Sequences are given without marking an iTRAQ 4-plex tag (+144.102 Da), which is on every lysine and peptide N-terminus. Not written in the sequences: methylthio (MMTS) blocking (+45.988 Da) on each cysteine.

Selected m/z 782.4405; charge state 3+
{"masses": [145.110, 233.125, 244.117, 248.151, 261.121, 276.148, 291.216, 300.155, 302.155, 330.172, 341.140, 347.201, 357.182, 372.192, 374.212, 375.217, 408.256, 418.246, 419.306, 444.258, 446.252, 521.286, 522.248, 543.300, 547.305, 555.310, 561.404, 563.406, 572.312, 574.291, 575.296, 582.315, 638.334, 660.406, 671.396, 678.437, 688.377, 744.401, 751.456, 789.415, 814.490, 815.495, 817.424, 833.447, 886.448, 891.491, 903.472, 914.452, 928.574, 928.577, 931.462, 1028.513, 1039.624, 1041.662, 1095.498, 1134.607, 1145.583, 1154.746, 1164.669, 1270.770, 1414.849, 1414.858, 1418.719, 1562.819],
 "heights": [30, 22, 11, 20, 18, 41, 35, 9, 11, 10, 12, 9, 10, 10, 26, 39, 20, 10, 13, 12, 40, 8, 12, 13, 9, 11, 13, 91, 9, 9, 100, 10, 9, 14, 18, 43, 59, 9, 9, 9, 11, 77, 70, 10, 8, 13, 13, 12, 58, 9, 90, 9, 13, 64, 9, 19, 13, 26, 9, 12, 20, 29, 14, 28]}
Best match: MVAELENPYILLHDKK
Posterior probability: 99%
Competing matches: none found
Chemical formula: C99[13C]9H177N24[15N]3O28S
Calculated mass: 2344.3190 Da
Explained intensity: 62%
Cleavages seen: 15 of 15
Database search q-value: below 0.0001
Organism: Acidithiobacillus ferrooxidans
Neutral mass: 2344.300 Da
Residues whose order the peaks leave open: none
Assigned peaks:
* 575.296 = b4
* 563.406 = y2
* 931.462 = b7
* 815.495 = y4
* 817.424 = b6
* 1041.662 = y6
* 688.377 = b5
* 678.437 = y3
* 276.148 = b1
* 446.252 = b3
* 375.217 = b2
* 291.216 = y1
* 145.110 = cleaved tag
* 1414.858 = y9
* 1154.746 = y7
* 248.151 = a1
* 261.121 = int(PY)
* 903.472 = a7
* 547.305 = a4
* 928.577 = y5
* 1028.513 = b8
* 300.155 = int(VAE)

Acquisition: The sample derives from Acidithiobacillus ferrooxidans ATCC 53993. Sample details: strain: ATCC 53993; material: cells; itraq mix: control (114), adapted to 100 mM CdSO4 (115), 60 min shock in 75 mM CdSO4 (116). Protein cleavage by trypsin. The instrument in this experiment was TripleTOF 5600.